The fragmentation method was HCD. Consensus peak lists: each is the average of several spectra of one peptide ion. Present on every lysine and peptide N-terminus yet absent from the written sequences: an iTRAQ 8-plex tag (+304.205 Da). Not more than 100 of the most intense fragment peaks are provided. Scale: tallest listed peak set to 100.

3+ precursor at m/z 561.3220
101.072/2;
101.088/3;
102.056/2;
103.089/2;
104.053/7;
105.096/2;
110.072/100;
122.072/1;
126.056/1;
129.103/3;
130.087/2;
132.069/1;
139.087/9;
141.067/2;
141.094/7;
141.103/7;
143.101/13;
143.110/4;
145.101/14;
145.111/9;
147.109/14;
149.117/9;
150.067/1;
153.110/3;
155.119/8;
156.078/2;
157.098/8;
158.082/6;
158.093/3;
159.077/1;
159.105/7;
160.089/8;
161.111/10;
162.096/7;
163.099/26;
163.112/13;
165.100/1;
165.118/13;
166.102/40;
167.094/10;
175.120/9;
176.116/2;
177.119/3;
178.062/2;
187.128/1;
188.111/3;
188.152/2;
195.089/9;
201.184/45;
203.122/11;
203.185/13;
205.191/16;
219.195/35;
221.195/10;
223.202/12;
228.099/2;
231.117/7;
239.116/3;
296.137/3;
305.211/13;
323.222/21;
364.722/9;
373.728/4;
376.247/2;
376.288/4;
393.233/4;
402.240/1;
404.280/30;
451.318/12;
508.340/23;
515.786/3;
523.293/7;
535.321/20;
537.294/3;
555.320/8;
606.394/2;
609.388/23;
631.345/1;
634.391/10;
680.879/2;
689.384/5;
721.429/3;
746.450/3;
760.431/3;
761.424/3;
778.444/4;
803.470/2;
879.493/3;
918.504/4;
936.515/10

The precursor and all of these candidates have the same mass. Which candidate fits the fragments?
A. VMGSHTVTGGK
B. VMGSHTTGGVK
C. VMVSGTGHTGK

Chosen: C (VMVSGTGHTGK).

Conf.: 99%
Annotation:
110.072 → imm H
404.280 → b1
609.388 → y3
508.340 → y2
535.321 → b2
305.211 → cleaved tag
451.318 → y1
936.515 → b7
634.391 → b3
364.722 → y4-H2O(2+)
555.320 → precursor-H2O(3+)
104.053 → imm M
373.728 → y4(2+)
918.504 → b7-H2O
393.233 → y5-H2O(2+)
376.288 → a1
778.444 → b5
879.493 → b6
537.294 → b8(2+)
721.429 → b4
296.137 → int(TGH)
760.431 → b5-H2O
515.786 → y8-H2O(2+)
761.424 → b5-H2O 13C
746.450 → y4
803.470 → y5
606.394 → a3
402.240 → y5(2+)